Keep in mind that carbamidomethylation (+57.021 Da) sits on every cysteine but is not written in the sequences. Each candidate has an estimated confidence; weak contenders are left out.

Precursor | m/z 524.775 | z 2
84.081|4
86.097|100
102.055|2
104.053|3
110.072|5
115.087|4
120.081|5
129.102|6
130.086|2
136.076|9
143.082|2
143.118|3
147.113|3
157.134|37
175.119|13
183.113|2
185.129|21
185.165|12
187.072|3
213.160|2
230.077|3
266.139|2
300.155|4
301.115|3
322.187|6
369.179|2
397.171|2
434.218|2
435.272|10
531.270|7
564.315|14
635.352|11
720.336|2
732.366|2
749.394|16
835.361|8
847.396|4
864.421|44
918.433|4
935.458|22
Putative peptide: LADNAELFR
Conf.: near certain, 99%
Explained intensity: 80% | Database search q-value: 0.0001 | Order taken from the database: none
Peak assignments: L/I immonium (86.097), E immonium (102.055), F immonium (120.081), a2 (157.134), y1 (175.119), b2 (185.129), int. AD (187.072), int. DN (230.077), b3 (300.155), int. ADN (301.115), y2 (322.187), b4-17 (397.171), y3 (435.272), y4 (564.315), y5 (635.352), y6-17 (732.366), y6 (749.394), y7-17 (847.396), y7 (864.421), y8-17 (918.433), y8 (935.458)

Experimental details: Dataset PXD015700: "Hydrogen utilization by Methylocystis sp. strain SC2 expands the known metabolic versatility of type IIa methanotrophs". Source organism: Methylocystis hydrogenophila. The digest was prepared with trypsin. Spectrometer: Q Exactive.